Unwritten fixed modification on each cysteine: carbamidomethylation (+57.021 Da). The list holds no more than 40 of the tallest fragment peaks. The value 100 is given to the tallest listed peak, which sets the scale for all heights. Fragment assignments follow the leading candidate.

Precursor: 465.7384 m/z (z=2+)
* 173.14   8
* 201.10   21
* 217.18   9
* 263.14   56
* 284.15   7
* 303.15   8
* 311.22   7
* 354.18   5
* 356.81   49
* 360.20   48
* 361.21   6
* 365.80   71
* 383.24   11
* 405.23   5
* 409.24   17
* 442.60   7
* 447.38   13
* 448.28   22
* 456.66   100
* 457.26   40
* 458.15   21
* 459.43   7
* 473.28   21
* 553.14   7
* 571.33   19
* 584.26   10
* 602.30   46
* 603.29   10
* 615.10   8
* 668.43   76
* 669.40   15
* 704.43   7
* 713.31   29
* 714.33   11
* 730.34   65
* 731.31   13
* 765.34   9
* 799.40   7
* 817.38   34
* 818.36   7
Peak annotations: {"y2 +HF": 303.15, "y3 +G": 360.20, "y4 +L": 473.28, "y5 +E": 602.30, "y6 +Q": 730.34, "y6 2+": 365.80, "y7 +S": 817.38, "y7 2+": 409.24, "b2 +LS": 201.10, "b5 +QEL": 571.33, "b7 +GH": 765.34, "b7 2+": 383.24, "y5-H2O": 584.26, "y6-NH3": 713.31, "y7-H2O": 799.40, "b3-H2O": 311.22, "a2": 173.14, "prec-H2O 2+": 456.66, "y3 13C": 361.21, "y5 13C": 603.29, "y6-NH3 13C": 714.33, "y6 13C": 731.31, "y7 13C": 818.36}
Putative peptide: LSQELGHF (99%)
Elemental formula: C42H63N11O13 | Monoisotopic mass: 929.4607 Da | Error: +1.7 ppm | Intensity explained: 62% | Backbone bonds with an ion: 7 of 7 | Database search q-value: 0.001 | Protein's organism: Homo sapiens | Observed mass: 929.462 Da

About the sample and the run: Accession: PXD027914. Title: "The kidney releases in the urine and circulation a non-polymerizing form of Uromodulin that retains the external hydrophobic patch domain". The sample originates from Homo sapiens. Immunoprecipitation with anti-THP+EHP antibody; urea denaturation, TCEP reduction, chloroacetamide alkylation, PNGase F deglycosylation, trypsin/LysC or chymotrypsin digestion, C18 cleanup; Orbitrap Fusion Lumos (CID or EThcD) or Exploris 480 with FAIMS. The sample: method: Orbitrap Fusion Lumos, chymotrypsin digest, CID. Peptides were generated by digestion with chymotrypsin. Fragmented by CID. Low-resolution MS/MS; allow 0.5 m/z on fragment masses.